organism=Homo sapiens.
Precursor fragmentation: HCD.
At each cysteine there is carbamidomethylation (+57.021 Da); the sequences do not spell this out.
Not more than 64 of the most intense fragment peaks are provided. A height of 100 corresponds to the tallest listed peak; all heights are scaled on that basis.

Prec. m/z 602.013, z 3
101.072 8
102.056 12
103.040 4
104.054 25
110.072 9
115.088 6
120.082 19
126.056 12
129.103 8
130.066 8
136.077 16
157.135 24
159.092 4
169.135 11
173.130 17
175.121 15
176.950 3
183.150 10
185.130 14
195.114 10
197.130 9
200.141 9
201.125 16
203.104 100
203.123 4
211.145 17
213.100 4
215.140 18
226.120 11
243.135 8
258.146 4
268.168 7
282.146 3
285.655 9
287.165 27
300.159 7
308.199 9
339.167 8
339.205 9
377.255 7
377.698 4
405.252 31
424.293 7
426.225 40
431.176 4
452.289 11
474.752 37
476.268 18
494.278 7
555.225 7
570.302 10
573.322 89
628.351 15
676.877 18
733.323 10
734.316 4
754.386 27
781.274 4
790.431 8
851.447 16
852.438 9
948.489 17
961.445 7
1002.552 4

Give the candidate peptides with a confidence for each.
GAPLLPPPLPPPSPPGSGR
Confidence in the match: 99%

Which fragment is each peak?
[(101.072, "a2"), (175.121, "y1"), (226.120, "b3"), (282.146, "int PPS"), (285.655, "y6^2"), (308.199, "int LPP"), (339.167, "int SPPG"), (339.205, "b4"), (377.698, "y8^2"), (405.252, "int LPPP"), (424.293, "a5"), (426.225, "y9^2"), (452.289, "b5"), (474.752, "y10^2"), (570.302, "y6"), (628.351, "y13^2"), (676.877, "y14^2"), (754.386, "y8"), (851.447, "y9"), (948.489, "y10")]

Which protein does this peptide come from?
Golgi resident protein GCP60 (ACBD3, Q9H3P7), residues 31 to 49.

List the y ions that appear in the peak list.
y1, y6, y8, y9, y10, y13 and y14.